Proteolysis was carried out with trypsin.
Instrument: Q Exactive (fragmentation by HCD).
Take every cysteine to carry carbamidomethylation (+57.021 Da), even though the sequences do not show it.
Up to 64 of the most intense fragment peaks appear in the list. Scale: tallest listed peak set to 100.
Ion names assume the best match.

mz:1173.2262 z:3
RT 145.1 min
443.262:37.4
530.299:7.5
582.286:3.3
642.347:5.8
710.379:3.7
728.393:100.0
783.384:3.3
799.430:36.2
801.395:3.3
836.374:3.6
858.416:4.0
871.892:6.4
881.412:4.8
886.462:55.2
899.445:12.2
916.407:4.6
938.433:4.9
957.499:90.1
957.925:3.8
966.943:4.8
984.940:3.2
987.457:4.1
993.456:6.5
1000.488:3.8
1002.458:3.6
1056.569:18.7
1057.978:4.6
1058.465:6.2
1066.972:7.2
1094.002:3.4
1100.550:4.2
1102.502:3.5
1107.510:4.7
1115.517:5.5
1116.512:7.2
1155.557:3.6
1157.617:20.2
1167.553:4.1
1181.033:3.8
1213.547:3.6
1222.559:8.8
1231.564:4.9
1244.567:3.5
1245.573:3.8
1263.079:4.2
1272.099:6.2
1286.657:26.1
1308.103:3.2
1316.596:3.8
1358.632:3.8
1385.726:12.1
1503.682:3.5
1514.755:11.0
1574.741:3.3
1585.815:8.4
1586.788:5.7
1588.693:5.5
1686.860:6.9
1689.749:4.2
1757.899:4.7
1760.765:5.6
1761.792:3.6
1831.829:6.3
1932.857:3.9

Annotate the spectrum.
443.262 = y(4); 530.299 = y(5); 582.286 = int. PTSPAQ; 642.347 = int. PKDTTV; 710.379 = y(7)-H2O; 728.393 = y(7); 799.430 = y(8); 836.374 = b(16)-H2O++; 871.892 = b(17)-H2O++; 886.462 = y(9); 899.445 = b(9); 916.407 = b(18)++; 957.499 = y(10); 957.925 = b(19)-H2O++; 966.943 = b(19)++; 993.456 = b(20)-H2O++; 1000.488 = b(10); 1002.458 = b(20)++; 1056.569 = y(11); 1057.978 = b(21)-H2O++; 1058.465 = b(21)-NH3++; 1066.972 = b(21)++; 1107.510 = b(22)-H2O++; 1115.517 = b(11); 1116.512 = b(22)++; 1157.617 = y(12); 1167.553 = p-NH3+++; 1181.033 = b(23)++; 1222.559 = b(24)-H2O++; 1231.564 = b(24)++; 1244.567 = b(12); 1245.573 = b(12) M+1; 1272.099 = b(25)-H2O++; 1286.657 = y(13); 1308.103 = b(26)-NH3++; 1316.596 = b(26)++; 1358.632 = b(13); 1385.726 = y(14); 1514.755 = y(15); 1585.815 = y(16); 1588.693 = b(15); 1686.860 = y(17); 1689.749 = b(16); 1757.899 = y(18); 1760.765 = b(17); 1831.829 = b(18); 1932.857 = b(19)

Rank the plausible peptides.
AADPKDTTVTDENTETAATAEVETVASAPTSPAQK
ID confidence: almost certain

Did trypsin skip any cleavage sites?
Missed cleavages: 1; C-terminal to K5.

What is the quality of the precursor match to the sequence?
With a calculated m/z of 1173.2270, the error comes to -0.7 ppm.

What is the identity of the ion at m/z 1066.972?
m/z 1066.972, ion b(21)++, the first 21 residues (AADPKDTTVTDENTETAATAE), charge 2+.

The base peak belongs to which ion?
What appears at m/z 728.393 is y(7), namely the last 7 residues (PTSPAQK), charge 1+.